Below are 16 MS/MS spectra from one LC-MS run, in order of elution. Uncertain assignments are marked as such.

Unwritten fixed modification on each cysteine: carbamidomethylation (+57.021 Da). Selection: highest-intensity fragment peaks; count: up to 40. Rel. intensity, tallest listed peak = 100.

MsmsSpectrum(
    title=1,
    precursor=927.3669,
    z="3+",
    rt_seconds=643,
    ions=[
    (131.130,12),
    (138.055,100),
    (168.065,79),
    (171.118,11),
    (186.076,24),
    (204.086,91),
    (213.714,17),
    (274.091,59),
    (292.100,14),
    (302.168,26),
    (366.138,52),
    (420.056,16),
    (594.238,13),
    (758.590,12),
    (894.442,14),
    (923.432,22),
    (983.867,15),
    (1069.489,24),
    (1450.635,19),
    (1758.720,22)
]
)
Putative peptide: unassigned
Precursor neutral mass: 2779.079 Da

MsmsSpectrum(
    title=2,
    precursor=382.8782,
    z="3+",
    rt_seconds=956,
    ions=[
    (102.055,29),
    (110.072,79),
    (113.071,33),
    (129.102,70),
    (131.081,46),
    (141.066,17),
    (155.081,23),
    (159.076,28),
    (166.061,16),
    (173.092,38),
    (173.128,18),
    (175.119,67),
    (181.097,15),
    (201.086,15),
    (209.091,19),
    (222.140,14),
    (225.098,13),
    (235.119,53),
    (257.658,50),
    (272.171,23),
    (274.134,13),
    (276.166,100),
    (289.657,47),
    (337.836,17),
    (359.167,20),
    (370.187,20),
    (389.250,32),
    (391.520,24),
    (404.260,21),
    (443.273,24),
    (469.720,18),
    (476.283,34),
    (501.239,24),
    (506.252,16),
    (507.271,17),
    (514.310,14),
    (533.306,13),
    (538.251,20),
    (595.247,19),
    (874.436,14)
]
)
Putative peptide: TRENLEKTR
Conf.: 0.85
Competing matches: none of these, probability 0.15
PTMs: none; Explained intensity: 22%; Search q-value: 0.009; Precursor neutral mass: 1145.613 Da
Matched peaks: 175.12 (y1 +R), 276.17 (y2 +T), 404.26 (y3 +K), 533.31 (y4 +E), 501.24 (b4), 102.06 (immonium E)

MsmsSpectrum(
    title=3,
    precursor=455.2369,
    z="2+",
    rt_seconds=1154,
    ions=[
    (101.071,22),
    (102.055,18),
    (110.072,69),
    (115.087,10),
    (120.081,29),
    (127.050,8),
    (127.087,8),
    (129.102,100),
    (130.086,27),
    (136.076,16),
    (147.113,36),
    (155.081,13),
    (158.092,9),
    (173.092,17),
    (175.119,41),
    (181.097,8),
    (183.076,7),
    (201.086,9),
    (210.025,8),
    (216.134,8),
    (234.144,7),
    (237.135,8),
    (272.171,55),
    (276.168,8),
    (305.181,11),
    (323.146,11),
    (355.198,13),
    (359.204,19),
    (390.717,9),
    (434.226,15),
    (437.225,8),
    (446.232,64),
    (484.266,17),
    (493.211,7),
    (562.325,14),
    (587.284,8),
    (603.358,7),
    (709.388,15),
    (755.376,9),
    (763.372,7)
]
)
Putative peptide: EAFKEASK
Conf.: 0.99
Competing matches: nothing close
PTMs: none; Explained intensity: 54%; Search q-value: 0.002; Precursor neutral mass: 908.459 Da
Matched peaks: 147.11 (y1 +K), 234.14 (y2 +S), 305.18 (y3 +A), 434.23 (y4 +E), 562.33 (y5 +K), 709.39 (y6 +F), 355.20 (y6^2+), 390.72 (y7^2+ +A), 201.09 (b2 +EA), 763.37 (b7), 129.10 (y1-18), 130.09 (y1-17), 216.13 (y2-18), 183.08 (b2-18), 587.28 (b5-18), 102.06 (a1), 173.09 (a2), 446.23 (precursor-18^2+), 276.17 (int. FK), 120.08 (immonium F)

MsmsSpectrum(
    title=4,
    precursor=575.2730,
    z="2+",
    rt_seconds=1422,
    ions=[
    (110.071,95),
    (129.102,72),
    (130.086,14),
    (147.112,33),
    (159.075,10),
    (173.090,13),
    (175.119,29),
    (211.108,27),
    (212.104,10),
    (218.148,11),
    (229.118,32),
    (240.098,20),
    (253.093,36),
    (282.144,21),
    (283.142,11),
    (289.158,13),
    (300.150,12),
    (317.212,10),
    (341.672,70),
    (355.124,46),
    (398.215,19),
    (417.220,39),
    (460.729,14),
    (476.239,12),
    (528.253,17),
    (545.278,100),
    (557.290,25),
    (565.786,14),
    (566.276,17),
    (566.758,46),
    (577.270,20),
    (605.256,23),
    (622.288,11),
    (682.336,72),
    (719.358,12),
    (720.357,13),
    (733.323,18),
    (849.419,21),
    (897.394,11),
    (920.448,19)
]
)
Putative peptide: GLEEVSSEGSR
Conf.: 0.30
Competing matches: none of these, probability 0.70
Precursor neutral mass: 1148.531 Da
Matched peaks: 175.12 (y1 +R), 622.29 (y6), 300.15 (b3 +GLE), 605.26 (y6-17), 282.14 (b3-18), 566.28 (precursor-18^2+), 566.76 (precursor-17^2+)

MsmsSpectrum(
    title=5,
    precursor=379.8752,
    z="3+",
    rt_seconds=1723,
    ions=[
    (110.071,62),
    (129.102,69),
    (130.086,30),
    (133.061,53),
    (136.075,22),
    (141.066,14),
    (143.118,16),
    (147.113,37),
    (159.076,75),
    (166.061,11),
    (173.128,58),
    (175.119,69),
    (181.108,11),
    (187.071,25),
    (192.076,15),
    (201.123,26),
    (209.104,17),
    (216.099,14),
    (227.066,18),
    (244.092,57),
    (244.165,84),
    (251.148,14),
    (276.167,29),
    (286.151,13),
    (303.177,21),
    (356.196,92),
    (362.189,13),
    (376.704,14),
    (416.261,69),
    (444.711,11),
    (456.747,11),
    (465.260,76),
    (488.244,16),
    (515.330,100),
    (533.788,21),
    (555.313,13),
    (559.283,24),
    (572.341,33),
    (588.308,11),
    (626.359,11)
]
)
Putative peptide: KLFM[Oxidation]ADLQR
Conf.: 0.45
Competing matches: none of these, probability 0.55
Precursor neutral mass: 1136.604 Da
Matched peaks: 175.12 (y1 +R), 303.18 (y2 +Q), 416.26 (y3 +L), 286.15 (y2-17)

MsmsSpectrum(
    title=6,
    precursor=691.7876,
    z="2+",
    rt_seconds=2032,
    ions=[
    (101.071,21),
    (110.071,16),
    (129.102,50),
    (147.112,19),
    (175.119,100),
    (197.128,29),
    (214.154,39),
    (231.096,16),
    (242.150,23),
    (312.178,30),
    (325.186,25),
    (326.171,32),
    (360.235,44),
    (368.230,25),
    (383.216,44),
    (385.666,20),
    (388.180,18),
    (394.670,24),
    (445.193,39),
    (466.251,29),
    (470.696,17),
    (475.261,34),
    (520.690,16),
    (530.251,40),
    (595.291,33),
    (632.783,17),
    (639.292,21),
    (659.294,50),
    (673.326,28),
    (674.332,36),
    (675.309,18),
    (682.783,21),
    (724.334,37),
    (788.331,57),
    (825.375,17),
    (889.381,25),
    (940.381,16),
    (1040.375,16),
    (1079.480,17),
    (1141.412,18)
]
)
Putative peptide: not identified
Precursor neutral mass: 1381.561 Da

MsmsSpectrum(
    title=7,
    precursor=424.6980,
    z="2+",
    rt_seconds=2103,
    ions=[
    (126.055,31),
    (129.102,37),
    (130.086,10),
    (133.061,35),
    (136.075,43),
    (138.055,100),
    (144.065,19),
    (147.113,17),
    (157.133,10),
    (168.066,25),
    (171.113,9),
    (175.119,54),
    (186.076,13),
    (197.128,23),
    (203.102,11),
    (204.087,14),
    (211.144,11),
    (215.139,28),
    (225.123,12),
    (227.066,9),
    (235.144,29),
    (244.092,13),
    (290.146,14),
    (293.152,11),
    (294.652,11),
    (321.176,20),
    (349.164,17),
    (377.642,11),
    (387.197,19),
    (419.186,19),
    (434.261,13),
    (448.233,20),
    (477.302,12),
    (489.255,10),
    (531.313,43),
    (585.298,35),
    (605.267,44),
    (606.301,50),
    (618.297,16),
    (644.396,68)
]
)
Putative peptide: TERDGDR
Conf.: 0.50
Competing matches: none of these, probability 0.50
Precursor neutral mass: 847.381 Da
Matched peaks: 175.12 (y1 +R), 290.15 (y2 +D), 618.30 (y5 +RDG), 387.20 (b3 +TER), 203.10 (a2)

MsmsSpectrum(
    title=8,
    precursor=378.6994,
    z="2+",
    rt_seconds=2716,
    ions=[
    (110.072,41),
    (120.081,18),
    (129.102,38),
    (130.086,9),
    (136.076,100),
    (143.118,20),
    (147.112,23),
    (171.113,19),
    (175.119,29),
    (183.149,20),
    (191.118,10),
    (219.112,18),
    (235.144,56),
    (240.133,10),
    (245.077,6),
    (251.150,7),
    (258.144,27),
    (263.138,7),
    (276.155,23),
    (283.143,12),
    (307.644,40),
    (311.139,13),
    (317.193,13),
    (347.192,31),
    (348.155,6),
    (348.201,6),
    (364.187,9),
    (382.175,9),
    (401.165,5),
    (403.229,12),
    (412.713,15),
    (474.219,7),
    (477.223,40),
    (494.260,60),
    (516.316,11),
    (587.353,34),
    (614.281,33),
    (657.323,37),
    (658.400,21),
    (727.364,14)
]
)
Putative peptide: none found
Precursor neutral mass: 755.384 Da

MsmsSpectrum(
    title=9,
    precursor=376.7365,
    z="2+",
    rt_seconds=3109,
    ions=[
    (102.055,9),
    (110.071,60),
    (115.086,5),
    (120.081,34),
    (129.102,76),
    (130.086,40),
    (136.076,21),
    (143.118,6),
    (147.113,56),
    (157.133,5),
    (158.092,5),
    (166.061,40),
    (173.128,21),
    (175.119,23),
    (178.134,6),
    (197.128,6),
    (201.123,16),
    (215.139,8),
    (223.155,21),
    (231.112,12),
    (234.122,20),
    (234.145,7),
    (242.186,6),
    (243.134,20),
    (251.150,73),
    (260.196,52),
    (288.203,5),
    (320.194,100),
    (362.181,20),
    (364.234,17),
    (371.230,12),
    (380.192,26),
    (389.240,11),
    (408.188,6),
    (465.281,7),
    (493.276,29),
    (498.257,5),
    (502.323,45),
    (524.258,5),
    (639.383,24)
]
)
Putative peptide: unknown
Precursor neutral mass: 751.458 Da

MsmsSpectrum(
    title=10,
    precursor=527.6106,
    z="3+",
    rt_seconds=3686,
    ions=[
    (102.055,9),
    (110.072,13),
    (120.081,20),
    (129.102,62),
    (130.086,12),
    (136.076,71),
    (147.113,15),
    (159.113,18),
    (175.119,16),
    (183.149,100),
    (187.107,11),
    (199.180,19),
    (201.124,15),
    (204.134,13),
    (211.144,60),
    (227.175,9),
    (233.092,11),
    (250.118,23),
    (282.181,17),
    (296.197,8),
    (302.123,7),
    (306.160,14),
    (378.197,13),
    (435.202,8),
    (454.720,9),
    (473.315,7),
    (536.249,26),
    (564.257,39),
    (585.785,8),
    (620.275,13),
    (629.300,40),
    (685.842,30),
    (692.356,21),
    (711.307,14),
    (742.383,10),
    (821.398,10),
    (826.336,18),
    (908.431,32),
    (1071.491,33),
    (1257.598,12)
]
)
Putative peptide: none found
Precursor neutral mass: 1579.810 Da

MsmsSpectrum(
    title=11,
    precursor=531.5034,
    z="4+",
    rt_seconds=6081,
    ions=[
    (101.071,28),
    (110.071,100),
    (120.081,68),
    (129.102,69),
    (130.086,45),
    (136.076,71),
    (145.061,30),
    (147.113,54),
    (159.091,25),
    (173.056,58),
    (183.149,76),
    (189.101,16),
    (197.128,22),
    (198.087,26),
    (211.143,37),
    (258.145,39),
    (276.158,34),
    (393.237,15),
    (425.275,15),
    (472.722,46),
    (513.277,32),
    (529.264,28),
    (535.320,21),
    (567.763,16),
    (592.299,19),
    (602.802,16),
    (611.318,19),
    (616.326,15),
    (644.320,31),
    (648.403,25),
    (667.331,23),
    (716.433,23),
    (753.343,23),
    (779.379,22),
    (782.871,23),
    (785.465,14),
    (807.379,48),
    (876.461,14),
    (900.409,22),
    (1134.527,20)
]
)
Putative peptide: no peptide assigned
Precursor neutral mass: 2121.984 Da
Several fragments fit a peptide of similar m/z: RLENMYHLFQLK (3+, m/z 531.29): 147.11 (y1), 513.28 (b4), 535.32 (y4), 644.32 (b5), 648.40 (y5), 785.47 (y6), 807.38 (b6)

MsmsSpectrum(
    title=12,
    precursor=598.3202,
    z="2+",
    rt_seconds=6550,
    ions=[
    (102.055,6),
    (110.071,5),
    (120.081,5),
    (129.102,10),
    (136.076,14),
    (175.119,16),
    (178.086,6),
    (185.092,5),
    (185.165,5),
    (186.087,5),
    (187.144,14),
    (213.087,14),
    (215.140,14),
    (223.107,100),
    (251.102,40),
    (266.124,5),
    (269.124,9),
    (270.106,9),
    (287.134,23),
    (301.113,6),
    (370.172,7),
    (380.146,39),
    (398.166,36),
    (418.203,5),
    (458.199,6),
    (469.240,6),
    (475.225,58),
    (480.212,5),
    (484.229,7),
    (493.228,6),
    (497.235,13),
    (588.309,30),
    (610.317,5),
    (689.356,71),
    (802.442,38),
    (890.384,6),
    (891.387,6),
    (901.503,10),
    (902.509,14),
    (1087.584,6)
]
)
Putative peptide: no confident match
Precursor neutral mass: 1194.626 Da

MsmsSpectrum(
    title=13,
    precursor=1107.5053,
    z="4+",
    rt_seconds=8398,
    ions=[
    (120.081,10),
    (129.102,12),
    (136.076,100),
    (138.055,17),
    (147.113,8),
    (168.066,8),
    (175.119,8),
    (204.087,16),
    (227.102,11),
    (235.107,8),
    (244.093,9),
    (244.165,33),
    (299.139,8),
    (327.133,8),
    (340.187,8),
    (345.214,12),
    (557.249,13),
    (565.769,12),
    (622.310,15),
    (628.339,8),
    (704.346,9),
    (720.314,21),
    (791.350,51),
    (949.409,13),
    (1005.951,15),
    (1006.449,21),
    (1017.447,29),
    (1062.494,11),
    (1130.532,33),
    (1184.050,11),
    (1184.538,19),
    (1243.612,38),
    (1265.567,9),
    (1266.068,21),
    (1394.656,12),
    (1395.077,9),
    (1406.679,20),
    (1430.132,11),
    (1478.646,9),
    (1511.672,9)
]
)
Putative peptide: unidentified
Precursor neutral mass: 4425.992 Da

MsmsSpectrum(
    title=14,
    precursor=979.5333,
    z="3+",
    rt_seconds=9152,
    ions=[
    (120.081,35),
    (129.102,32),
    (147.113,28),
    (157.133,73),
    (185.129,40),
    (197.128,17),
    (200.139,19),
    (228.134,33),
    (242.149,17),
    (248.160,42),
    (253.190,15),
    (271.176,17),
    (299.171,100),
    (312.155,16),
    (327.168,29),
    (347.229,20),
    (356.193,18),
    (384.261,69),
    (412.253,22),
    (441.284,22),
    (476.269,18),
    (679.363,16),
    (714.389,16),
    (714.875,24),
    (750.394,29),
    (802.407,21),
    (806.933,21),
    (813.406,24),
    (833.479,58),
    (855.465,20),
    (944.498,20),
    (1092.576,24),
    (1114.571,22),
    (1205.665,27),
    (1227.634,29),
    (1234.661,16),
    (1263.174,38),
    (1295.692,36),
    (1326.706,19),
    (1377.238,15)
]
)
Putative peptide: none found
Precursor neutral mass: 2935.578 Da

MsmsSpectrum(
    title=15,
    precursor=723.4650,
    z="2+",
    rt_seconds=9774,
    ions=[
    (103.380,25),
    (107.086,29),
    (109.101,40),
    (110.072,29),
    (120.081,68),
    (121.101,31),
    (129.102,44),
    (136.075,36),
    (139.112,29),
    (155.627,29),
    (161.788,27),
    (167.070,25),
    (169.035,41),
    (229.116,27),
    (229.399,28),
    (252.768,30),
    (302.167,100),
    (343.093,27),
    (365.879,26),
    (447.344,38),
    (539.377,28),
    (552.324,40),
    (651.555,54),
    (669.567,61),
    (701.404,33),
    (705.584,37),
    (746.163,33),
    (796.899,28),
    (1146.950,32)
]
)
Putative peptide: KYLLQARTVIIK
Conf.: 0.55
Competing matches: none of these, probability 0.45
Precursor neutral mass: 1444.915 Da
Matched peaks: 129.10 (y1-18), 136.08 (immonium Y)

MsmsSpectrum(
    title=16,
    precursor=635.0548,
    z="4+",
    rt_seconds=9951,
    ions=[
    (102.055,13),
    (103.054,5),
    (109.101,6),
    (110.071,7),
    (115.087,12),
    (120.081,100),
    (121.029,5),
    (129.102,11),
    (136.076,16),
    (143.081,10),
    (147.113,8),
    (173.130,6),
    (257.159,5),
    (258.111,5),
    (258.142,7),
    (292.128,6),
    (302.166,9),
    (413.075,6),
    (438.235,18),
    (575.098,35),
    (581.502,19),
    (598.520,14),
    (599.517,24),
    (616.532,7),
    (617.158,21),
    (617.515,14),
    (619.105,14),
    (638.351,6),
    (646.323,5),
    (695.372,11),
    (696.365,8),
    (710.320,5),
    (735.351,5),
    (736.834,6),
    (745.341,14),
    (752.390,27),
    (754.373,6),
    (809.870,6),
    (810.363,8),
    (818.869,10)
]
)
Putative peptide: unassigned
Precursor neutral mass: 2536.190 Da

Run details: In terms of species, the sample is from Mus musculus. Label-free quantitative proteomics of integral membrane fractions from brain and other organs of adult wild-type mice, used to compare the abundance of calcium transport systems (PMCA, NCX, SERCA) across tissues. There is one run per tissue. Digestion enzyme: trypsin.